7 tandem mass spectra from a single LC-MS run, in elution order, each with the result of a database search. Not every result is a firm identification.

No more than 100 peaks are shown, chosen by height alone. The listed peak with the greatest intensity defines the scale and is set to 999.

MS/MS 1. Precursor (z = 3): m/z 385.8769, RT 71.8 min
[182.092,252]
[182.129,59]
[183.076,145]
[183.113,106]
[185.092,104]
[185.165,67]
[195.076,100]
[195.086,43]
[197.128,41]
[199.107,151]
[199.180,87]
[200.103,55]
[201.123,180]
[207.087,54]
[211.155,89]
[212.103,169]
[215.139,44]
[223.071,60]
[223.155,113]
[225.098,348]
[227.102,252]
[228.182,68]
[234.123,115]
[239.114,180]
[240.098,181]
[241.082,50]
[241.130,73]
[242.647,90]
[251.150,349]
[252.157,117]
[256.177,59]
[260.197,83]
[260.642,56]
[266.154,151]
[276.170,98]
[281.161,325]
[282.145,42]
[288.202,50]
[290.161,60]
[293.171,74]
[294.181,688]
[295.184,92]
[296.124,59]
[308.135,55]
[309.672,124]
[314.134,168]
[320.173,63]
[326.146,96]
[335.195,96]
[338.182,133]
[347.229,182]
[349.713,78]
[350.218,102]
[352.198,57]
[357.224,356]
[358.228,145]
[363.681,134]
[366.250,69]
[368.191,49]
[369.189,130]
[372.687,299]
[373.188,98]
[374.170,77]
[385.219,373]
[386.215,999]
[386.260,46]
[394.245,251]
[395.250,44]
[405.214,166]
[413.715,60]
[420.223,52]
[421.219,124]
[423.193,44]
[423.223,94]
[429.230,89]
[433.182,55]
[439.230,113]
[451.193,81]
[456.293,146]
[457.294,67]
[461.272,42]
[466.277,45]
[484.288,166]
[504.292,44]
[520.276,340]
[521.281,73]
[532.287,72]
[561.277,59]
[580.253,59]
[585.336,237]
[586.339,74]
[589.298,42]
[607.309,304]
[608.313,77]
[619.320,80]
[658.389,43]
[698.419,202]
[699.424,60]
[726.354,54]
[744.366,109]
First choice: QAVLHSPEFK, confident, 99%
Formula: C53H82N14O15
Peak labels: y2 (294.181); y3 (423.223); y4 (520.276); y4++ (260.642); y5 (607.309); y6 (744.366); y6++ (372.687); y7++ (429.230); b2 (200.103); y2-H2O (276.170); y3-H2O (405.214); y5-H2O (589.298); y6-H2O (726.354); y6-H2O++ (363.681); y7-H2O++ (420.223); b2-H2O (182.092); b2-NH3 (183.076); b3-H2O (281.161); b3-NH3 (282.145); b4-H2O (394.245); b5-NH3 (532.287); b5-H2O++ (266.154); b6-NH3 (619.320); b6-H2O++ (309.672); int(SPE-H2O) (296.124); int(SPE) (314.134); int(LHS-H2O) (320.173); int(LHS) (338.182); int(VLH) (350.218); int(PEF) (374.170); int(HSPE) (451.193); y2 isotope (295.184); y6++ isotope (373.188); b4-H2O isotope (395.250); y4 isotope (521.281); y5 isotope (608.313)
Probably mixed in: EQSLLTHSIK/3 at m/z 385.88, with y2 (260.197); y3 (347.229); y4 (484.288); y5 (585.336); y6 (698.419)

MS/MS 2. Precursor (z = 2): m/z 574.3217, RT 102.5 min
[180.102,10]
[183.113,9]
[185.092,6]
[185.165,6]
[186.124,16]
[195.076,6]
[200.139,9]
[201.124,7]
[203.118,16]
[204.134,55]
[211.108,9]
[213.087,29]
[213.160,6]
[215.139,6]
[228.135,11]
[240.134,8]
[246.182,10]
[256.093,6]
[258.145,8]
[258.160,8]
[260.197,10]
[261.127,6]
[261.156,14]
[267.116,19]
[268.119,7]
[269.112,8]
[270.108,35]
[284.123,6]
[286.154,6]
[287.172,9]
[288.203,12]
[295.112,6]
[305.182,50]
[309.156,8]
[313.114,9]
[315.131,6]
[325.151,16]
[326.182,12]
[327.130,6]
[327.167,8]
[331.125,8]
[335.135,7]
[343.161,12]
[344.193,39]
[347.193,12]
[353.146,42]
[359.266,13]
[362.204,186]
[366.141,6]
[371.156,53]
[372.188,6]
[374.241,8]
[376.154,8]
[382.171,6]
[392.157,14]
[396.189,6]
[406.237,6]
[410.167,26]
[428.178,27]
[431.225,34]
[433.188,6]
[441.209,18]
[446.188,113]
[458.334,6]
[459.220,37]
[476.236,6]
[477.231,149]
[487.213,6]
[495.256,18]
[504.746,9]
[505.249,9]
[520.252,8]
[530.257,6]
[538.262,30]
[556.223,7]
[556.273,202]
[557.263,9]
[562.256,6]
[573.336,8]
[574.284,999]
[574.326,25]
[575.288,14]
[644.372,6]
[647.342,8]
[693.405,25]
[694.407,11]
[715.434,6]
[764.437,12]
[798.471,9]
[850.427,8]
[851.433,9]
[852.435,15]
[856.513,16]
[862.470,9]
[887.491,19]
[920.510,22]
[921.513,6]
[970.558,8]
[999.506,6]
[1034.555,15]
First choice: INSDM[Oxidation]LVLVK, fairly confident, 90%
Formula: C50H90N12O16S
Peak labels: y2 (246.182); y3 (359.266); y4 (458.334); y8 (920.510); y9 (1034.555); b2 (228.135); y8-CH4SO (856.513); y9-CH4SO (970.558); b2-NH3 (211.108); a2 (200.139); a3 (287.172); precursor++ (574.326); y8 isotope (921.513)

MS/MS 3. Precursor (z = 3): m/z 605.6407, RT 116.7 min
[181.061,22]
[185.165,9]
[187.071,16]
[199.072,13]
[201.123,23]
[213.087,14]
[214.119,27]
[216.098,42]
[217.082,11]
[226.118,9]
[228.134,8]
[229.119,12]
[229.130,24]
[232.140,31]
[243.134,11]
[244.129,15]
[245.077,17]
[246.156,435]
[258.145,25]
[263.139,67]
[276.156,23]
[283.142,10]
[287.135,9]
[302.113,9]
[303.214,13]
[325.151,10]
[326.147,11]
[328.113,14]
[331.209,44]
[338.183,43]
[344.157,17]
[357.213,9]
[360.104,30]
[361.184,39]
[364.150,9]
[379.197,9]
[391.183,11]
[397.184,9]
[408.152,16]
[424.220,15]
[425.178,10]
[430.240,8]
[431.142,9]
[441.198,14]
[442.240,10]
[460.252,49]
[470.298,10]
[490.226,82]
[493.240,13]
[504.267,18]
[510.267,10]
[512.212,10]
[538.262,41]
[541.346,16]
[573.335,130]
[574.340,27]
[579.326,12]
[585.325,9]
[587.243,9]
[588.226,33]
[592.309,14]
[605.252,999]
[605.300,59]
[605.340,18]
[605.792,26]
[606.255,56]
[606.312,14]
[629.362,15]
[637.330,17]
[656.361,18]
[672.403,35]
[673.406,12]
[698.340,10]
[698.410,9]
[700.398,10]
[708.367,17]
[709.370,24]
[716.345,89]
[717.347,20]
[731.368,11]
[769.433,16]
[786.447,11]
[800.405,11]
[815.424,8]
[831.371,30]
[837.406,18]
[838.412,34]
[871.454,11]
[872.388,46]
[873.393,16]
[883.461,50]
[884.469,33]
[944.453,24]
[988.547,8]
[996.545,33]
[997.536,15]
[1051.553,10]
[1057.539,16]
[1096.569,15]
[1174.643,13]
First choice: SQADIDKLIDPDIDEK, fairly confident, 90%
Formula: C77H127N19O31
Peak labels: y2 (276.156); y3 (391.183); y4 (504.267); y6 (716.345); y7 (831.371); y8 (944.453); y9 (1057.539); y13+++ (510.267); y14++ (800.405); b2 (216.098); b3 (287.135); b8 (871.454); y2-H2O (258.145); y6-H2O (698.340); b2-NH3 (199.072); y6 isotope (717.347)

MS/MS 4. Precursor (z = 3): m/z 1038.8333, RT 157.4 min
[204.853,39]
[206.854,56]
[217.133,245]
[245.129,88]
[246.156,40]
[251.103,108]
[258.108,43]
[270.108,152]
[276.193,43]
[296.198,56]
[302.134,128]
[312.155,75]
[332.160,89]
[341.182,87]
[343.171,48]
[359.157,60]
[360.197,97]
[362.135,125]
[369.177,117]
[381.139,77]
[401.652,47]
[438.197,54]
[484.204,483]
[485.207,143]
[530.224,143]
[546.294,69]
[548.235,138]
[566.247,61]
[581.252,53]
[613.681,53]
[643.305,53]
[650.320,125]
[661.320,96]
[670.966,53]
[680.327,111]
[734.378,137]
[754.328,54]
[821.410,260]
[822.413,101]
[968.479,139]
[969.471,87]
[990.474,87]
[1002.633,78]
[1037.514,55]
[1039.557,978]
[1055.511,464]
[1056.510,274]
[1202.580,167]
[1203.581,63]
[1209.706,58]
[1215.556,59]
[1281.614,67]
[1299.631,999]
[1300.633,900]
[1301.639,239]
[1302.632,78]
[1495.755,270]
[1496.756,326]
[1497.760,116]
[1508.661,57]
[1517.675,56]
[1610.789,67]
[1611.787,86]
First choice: SVDYTIVTEQPGDVDPVPFSFSSTSVANR, fairly confident, 90%
Formula: C137H208N34O49
Peak labels: y3 (360.197); y5 (546.294); y7 (734.378); y8 (821.410); y9 (968.479); y10 (1055.511); y11 (1202.580); y12 (1299.631); y12++ (650.320); y14 (1495.755); y15 (1610.789); b3 (302.134); b5 (566.247); y3-NH3 (343.171); y12-H2O (1281.614); b5-H2O (548.235); b6-H2O (661.320); b9-H2O (990.474); int(PF-CO) (217.133); int(PF) (245.129); int(EQ) (258.108); int(PGD) (270.108); int(VDP) (312.155); int(PFS) (332.160); int(TEQ) (359.157); int(PGDV) (369.177); int(PGDVD) (484.204); int(PGDVDP) (581.252); int(PGDVD) isotope (485.207); y8 isotope (822.413); y10 isotope (1056.510); y11 isotope (1203.581); y12 isotope (1300.633); y12 2nd isotope (1301.639); y12 3rd isotope (1302.632); y14 isotope (1496.756); y14 2nd isotope (1497.760); y15 isotope (1611.787)

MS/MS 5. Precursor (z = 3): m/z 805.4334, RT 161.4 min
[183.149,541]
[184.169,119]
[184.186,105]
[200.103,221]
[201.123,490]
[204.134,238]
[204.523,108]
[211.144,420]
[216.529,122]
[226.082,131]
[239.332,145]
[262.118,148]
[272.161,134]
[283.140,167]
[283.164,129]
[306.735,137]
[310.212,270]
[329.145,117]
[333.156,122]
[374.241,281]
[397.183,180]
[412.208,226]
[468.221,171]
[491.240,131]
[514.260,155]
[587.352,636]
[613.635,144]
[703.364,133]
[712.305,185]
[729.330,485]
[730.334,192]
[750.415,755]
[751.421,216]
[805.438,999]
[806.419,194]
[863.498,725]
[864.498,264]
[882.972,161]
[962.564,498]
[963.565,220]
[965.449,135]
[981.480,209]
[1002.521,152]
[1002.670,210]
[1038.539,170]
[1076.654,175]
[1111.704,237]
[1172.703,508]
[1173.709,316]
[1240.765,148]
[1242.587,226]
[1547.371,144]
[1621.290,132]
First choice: SIAQNPGQNAFNPLVIYGGVGLGK, fairly confident, 90%
Formula: C109H172N30O32
Peak labels: y2 (204.134); y4 (374.241); y7 (587.352); y8 (750.415); y9 (863.498); y10 (962.564); y12 (1172.703); b2 (201.123); b3 (272.161); b5 (514.260); b10 (981.480); b12 (1242.587); precursor+++ (805.438); int(PL-CO) (183.149); int(AQ) (200.103); int(PL) (211.144); int(FN) (262.118); int(PGQ) (283.140); int(PLV) (310.212); int(NAF) (333.156); int(QNPG) (397.183); int(PGQNA) (468.221); y8 isotope (751.421); y9 isotope (864.498); y10 isotope (963.565); y12 isotope (1173.709)

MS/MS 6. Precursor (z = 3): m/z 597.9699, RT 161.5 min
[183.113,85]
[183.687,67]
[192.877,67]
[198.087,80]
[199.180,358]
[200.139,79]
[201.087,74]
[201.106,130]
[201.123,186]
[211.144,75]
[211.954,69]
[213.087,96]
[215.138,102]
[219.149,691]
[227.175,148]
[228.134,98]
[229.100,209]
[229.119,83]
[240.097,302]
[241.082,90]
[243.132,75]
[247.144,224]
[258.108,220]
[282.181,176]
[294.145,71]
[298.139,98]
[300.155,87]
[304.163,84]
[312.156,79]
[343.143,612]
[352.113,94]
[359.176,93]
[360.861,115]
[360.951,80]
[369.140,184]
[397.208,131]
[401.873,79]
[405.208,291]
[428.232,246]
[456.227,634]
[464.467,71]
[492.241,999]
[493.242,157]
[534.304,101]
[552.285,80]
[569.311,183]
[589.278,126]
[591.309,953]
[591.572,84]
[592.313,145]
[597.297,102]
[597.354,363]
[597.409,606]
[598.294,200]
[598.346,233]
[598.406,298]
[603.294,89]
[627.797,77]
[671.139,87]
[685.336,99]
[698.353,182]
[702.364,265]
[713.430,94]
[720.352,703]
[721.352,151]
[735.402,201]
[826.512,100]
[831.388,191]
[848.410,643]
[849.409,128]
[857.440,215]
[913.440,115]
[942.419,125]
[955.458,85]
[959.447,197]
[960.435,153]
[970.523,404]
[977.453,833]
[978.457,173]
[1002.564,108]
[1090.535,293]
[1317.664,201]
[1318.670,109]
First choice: VFPMNLIEQEVSTER, confident, 99%
Formula: C78H126N20O26S
Peak labels: y2 (304.163); y3 (405.208); y4 (492.241); y5 (591.309); y6 (720.352); y7 (848.410); y8 (977.453); y9 (1090.535); y11 (1317.664); b2 (247.144); b5 (589.278); b6 (702.364); y7-NH3 (831.388); y8-H2O (959.447); y8-NH3 (960.435); b6-NH3 (685.336); a2 (219.149); int(LI-CO) (199.180); int(NL-CO) (200.139); int(PM-CO) (201.106); int(EV-CO) (201.123); int(IE-CO) (215.138); int(LI) (227.175); int(NL) (228.134); int(PM) (229.100); int(EV) (229.119); int(EQ-H2O) (240.097); int(IE) (243.132); int(EQ) (258.108); int(PMN) (343.143); int(MNL) (359.176); int(PMNL) (456.227); int(PMNLI) (569.311); int(PMNLIE) (698.353); y4 isotope (493.242); y5 isotope (592.313); y6 isotope (721.352); y7 isotope (849.409); y8 isotope (978.457); y11 isotope (1318.670)

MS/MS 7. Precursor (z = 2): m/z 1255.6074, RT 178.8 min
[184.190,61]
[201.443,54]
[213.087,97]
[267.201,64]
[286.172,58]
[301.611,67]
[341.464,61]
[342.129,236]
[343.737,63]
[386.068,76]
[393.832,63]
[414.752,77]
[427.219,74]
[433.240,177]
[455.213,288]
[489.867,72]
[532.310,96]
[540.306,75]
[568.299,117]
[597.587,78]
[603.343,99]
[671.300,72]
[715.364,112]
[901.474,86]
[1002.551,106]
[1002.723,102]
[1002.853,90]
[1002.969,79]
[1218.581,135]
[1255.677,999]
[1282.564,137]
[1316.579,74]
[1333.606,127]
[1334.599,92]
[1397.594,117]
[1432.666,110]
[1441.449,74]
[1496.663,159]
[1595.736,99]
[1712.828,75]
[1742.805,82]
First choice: LSPDELLFVVDSMM[Oxidation]GQEAVNTAK, tentative, 55% / LSPDELLFVVDSM[Oxidation]MGQEAVNTAK, doubtful, 35%
Peak labels under the best match: y4 (433.240); y5 (532.310); y6 (603.343); y12 (1282.564); y13 (1397.594); y14 (1496.663); y15 (1595.736); y16 (1742.805); y7-NH3 (715.364); y12-CH4SO (1218.581); y13-CH4SO (1333.606); y14-CH4SO (1432.666); int(PDE) (342.129); int(PDEL) (455.213); int(PDELL) (568.299); y13-CH4SO isotope (1334.599)

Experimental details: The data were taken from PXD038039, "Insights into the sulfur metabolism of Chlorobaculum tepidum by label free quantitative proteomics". The sample was sourced from Chlorobaculum tepidum TLS. The sample: material: whole cell lysate; time: 20 hours post incubation. Digest: trypsin. These are HCD spectra.